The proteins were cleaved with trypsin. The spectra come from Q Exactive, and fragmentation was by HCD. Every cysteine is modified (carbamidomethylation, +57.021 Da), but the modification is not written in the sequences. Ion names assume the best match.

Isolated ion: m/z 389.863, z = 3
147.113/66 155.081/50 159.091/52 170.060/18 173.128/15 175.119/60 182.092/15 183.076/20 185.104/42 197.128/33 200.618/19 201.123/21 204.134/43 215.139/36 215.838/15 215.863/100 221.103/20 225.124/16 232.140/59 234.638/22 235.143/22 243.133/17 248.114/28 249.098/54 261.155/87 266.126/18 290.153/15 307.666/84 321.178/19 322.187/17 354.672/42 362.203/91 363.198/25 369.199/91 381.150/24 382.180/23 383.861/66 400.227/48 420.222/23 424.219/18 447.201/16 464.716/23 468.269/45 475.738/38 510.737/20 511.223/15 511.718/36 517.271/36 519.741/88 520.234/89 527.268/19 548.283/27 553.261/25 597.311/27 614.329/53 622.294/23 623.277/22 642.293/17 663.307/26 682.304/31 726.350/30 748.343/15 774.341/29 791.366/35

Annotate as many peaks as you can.
175.119 (y1); 232.140 (y2); 369.199 (y3); 185.104 (y3^2); 468.269 (y4); 234.638 (y4^2); 597.311 (y5); 726.350 (y6); 420.222 (y7^2); 290.153 (y5-18^2); 354.672 (y6-18^2); 475.738 (y8-18^2); 182.092 (b2-18); 183.076 (b2-17); 424.219 (b4-18); 553.261 (b5-18); 682.304 (b6-18); 383.861 (precursor-18^3)

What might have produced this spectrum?
QAELEEVHGR [almost certain]

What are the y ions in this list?
y1, y2, y3, y4, y5, y6 and y7.